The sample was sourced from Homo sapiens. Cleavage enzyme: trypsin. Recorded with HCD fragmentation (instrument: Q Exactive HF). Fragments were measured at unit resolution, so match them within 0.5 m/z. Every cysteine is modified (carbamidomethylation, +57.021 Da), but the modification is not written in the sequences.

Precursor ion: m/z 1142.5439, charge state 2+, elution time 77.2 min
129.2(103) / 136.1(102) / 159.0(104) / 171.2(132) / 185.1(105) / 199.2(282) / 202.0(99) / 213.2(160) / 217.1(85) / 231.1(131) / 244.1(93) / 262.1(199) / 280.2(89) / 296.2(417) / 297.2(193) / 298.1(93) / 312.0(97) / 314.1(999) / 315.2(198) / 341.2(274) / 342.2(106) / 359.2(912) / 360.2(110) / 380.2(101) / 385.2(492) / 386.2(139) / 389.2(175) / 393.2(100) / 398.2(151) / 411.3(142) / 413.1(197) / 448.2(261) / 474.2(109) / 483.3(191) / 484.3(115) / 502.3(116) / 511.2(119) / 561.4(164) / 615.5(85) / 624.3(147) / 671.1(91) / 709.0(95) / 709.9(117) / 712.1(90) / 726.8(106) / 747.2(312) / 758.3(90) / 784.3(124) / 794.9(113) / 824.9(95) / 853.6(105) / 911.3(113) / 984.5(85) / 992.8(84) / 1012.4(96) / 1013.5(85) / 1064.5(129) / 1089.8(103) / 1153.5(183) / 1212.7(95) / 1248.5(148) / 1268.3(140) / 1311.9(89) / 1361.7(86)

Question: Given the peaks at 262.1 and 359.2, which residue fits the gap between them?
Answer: The separation is 97.1, consistent with proline (P) at residue mass 97.1.

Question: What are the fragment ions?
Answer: 262.1 [y2]; 359.2 [y3]; 474.2 [y4]; 561.4 [y5]; 747.2 [y6]; 1248.5 [y10]; 1361.7 [y11]; 199.2 [b2]; 314.1 [b3]; 413.1 [b4]; 244.1 [y2-18]; 341.2 [y3-18]; 296.2 [b3-18]; 171.2 [a2]; 385.2 [a4]; 159.0 [Imm-W]; 360.2 [y3+i]

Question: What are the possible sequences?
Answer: PTDVPDQGLLCDLLWSDPDK
Estimated confidence: 0.99

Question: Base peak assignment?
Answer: For m/z 314.1, the assignment is b3: the first 3 residues (PTD), charge 1+.

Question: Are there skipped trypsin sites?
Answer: It has none.